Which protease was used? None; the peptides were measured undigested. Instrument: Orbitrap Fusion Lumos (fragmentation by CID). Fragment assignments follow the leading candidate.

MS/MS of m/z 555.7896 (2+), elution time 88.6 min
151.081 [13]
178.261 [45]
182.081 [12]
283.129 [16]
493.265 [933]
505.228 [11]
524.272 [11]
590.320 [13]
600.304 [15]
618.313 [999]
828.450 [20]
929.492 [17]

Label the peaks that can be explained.
y1: 182.08
y2: 283.13
y4: 493.27
b4: 505.23
a5: 590.32
b5-H2O: 600.30
b5: 618.31
b7: 828.45
b8: 929.49

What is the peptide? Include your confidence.
IEFDIPITY
Posterior probability: 0.99
Could also be: none found

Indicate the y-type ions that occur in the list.
y1, y2 and y4.

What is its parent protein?
Ubiquitin-fold modifier-conjugating enzyme 1 (UFC1, Q9Y3C8), residues 82 to 90.